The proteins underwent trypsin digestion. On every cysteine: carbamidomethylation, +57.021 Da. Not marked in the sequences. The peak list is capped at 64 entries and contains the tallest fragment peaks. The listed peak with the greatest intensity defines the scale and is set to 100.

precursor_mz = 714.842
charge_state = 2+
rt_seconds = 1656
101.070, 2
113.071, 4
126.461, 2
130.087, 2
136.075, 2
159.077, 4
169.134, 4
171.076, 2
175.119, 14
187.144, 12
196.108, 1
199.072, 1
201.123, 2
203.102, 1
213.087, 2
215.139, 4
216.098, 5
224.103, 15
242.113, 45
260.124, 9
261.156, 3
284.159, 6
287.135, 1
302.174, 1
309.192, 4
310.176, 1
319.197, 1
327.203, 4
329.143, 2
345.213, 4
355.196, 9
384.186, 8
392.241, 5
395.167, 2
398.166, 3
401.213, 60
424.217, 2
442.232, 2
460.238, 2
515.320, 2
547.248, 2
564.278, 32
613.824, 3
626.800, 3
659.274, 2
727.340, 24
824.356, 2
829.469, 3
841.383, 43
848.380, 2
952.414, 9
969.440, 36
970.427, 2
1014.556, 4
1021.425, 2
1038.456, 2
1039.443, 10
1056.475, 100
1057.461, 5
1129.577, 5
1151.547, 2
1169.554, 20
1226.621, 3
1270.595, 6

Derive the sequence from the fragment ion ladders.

Since the precursor at m/z 714.842 has charge 2+, its neutral mass is 1427.669 Da.

The y series is read from the C-terminus and starts from water plus a proton (19.018):
y1 175.119: +156.101 = R
y3 401.213: +226.094 = a gap that fits E + P (order open)
y4 564.278: +163.065 = Y
y5 727.340: +163.062 = Y
y6 841.383: +114.043 = N
y7 969.440: +128.057 = Q
y8 1056.475: +87.035 = S
y9 1169.554: +113.079 = L/I
y10 1270.595: +101.041 = T
MH+ exceeds the last y ion by 158.08, corresponding to a gap that fits A + S, or G + T (order open)

b ladder, read from the N-terminal end, beginning with a proton (1.007):
b2 159.077: +158.070 = a gap that fits A + S, or G + T (order open)
b3 260.124: +101.047 = T
b5 460.238: +200.114 = a gap that fits L/I + S, or T + V (order open)

That gives [158.070 Da]TLSQNYY[226.094 Da]R; these steps do not settle the rest. I and L are not distinguished.

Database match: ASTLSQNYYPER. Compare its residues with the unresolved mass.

The gap of 158.070 is AS, calculated 158.069.
The gap of 226.094 is PE, calculated 226.095.
Calculated mass 1427.668 Da; observed 1427.669 Da.

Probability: 0.99
Peak identities:
* 175.119 = y1
* 401.213 = y3
* 564.278 = y4
* 727.340 = y5
* 841.383 = y6
* 969.440 = y7
* 1056.475 = y8
* 1169.554 = y9
* 1270.595 = y10
* 159.077 = b2
* 260.124 = b3
* 460.238 = b5
* 287.135 = y2-NH3
* 384.186 = y3-NH3
* 547.248 = y4-NH3
* 824.356 = y6-NH3
* 952.414 = y7-NH3
* 1038.456 = y8-H2O
* 1039.443 = y8-NH3
* 1151.547 = y9-H2O
* 626.800 = y10-H2O++
* 242.113 = b3-H2O
* 355.196 = b4-H2O
* 442.232 = b5-H2O
* 848.380 = b8-NH3
* 187.144 = internal-TL-CO
* 201.123 = internal-LS
* 215.139 = internal-TL
* 216.098 = internal-SQ
* 101.070 = imm. Q
* 136.075 = imm. Y